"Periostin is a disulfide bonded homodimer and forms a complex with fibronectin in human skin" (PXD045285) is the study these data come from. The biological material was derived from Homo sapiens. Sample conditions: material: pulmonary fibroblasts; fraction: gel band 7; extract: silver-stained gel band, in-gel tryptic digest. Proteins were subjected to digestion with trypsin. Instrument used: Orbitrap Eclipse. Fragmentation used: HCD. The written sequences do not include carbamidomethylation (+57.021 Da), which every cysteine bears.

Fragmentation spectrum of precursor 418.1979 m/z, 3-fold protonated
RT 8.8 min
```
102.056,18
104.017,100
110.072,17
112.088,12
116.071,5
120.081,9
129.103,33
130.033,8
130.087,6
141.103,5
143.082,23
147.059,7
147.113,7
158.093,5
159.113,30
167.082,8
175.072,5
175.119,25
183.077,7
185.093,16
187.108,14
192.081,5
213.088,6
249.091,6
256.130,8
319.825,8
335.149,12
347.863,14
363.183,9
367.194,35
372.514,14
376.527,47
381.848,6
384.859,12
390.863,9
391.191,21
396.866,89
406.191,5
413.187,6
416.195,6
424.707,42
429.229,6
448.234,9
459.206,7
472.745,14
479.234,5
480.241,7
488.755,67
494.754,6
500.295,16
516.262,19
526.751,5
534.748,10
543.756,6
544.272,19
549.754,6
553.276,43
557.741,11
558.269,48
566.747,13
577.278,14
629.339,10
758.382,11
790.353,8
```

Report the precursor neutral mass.
Take the m/z, subtract 1.00728, multiply what remains by 3, and you get 1251.572 Da.

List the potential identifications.
M(+15.99)EKDREICR
P(correct): 0.99
Could also be: none found

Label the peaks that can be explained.
396.866	precursor-CH4SO+++
488.755	y7++
553.276	y8++
424.707	y6++
367.194	y5++
175.119	y1
544.272	y8-H2O++
102.056	immonium E
577.278	y4
335.149	y2
112.088	immonium R-NH3
448.234	y3
480.241	y7-NH3++
213.088	b2-CH4SO
249.091	a2
416.195	y6-NH3++
158.093	y1-NH3

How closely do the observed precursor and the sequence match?
The calculated value is m/z 418.1973, and the resulting error is +1.5 ppm.